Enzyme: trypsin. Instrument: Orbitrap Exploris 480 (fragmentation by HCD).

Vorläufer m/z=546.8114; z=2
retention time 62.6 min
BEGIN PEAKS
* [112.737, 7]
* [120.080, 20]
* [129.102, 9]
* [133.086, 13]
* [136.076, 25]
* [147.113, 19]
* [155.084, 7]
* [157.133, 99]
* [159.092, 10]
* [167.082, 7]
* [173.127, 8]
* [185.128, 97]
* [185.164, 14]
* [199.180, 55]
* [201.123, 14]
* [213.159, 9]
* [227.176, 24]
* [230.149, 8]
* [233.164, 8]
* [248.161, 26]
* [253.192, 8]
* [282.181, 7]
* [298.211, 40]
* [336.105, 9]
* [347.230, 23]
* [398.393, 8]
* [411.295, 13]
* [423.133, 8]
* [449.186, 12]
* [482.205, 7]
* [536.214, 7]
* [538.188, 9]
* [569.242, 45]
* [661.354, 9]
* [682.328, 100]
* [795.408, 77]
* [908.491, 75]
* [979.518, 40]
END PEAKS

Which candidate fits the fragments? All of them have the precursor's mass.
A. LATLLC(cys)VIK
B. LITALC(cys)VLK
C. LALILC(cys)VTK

Select C (LALILC(cys)VTK). How many b and y ions does each candidate match? 4 for A, 3 for B and 11 for C.

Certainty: 90%
Peaks accounted for: y1-H2O (129.102), y1 (147.113), a2 (157.133), int VT-CO (173.127), b2 (185.128), int LI-CO (199.180), int VT (201.123), int LI (227.176), y2-H2O (230.149), y2 (248.161), b3 (298.211), int LC(cys) (336.105), y3 (347.230), b4 (411.295), int ILC(cys) (449.186), y4 (569.242), y5 (682.328), y6 (795.408), y7 (908.491), y8 (979.518)